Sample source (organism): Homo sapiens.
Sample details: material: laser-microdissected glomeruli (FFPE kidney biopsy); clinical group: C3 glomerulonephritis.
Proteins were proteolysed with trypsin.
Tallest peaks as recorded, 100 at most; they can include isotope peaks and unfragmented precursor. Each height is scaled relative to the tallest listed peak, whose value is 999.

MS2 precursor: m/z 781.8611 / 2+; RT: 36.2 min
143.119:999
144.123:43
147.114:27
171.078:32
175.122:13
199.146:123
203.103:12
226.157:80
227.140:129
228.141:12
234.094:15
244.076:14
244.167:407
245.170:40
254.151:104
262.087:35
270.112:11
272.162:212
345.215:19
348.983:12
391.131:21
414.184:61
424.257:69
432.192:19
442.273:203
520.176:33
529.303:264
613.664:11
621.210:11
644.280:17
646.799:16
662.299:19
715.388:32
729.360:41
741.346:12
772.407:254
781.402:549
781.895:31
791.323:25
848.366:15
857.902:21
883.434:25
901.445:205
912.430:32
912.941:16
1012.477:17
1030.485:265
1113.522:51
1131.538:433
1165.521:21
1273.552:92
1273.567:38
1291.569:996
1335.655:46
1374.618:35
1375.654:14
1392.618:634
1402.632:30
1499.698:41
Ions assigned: y1+ at 147.114, y2+ at 244.167, y3+ at 345.215, y4+ at 442.273, y5+ at 529.303, y6+ at 715.388, y7+ at 772.407, y8+ at 901.445, y9+ at 1030.485, y10+ at 1131.538, y11+ at 1291.569, y12+ at 1392.618, b2+ at 272.162, b3+ at 432.192, b6+ at 791.323, b7+ at 848.366, y2-H2O+ at 226.157, y2-NH3+ at 227.140, y4-H2O+ at 424.257, y8-H2O+ at 883.434, y9-H2O+ at 1012.477, y10-H2O+ at 1113.522, y11-H2O+ at 1273.552, y12-H2O+ at 1374.618, b2-H2O+ at 254.151, b3-H2O+ at 414.184, b5-H2O+ at 644.280, a1+ at 143.119, internal TC(+57.02)-H2O at 244.076, internal TC(+57.02) at 262.087, internal C(+57.02)TE at 391.131, internal C(+57.02)TEE at 520.176, a1+ isotope at 144.123, y2-NH3+ isotope at 228.141, y2+ isotope at 245.170
Proposed sequence: (+57.02)-ITC(+57.02)TEEGWSPTPK
ID confidence: 80%
Also possible: none close